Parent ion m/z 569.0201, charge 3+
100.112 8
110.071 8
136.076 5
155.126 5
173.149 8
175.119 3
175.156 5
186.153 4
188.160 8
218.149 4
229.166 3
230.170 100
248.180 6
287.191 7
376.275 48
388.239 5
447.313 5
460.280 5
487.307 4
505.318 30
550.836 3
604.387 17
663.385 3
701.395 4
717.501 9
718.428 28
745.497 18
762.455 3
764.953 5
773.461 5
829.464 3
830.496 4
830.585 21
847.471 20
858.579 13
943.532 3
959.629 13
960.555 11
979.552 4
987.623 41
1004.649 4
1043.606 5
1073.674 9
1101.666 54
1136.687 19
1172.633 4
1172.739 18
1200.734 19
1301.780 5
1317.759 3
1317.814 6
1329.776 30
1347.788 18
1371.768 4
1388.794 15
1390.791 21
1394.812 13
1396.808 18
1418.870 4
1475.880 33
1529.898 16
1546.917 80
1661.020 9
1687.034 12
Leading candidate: [TMT6plex]-GTK[TMT6plex]IENVEK[TMT6plex], 99%
Modified residues: a TMT 6/10/11-plex tag on the N-terminus, a TMT 6/10/11-plex tag on K3 and a TMT 6/10/11-plex tag on K9; Chemical formula: C67[13C]12H136N15[15N]3O22; Theoretical neutral mass: 1704.0390 Da; Precursor mass error: -0.3 ppm; Bonds covered: 8 of 8; Precursor neutral mass: 1704.038 Da
Fragment annotation: 230.170 (intact tag), 287.191 (b1), 376.275 (y1), 388.239 (b2), 487.307 (y2-H2O), 505.318 (y2), 604.387 (y3), 701.395 (y4-NH3), 717.501 (a3), 718.428 (y4), 745.497 (b3), 829.464 (y5-H2O), 830.585 (a4), 847.471 (y5), 858.579 (b4), 943.532 (y6-NH3), 959.629 (a5), 960.555 (y6), 987.623 (b5), 1073.674 (a6), 1101.666 (b6), 1172.739 (a7), 1200.734 (b7), 1301.780 (a8), 1317.814 (y7), 1329.776 (b8), 1418.870 (y8)

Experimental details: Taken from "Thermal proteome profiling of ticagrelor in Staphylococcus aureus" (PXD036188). organism=Staphylococcus aureus. Sample details: tmt mix: ticagrelor doses and temperatures (2D thermal proteome profiling). The proteins had been digested by trypsin. These spectra were measured on Q Exactive.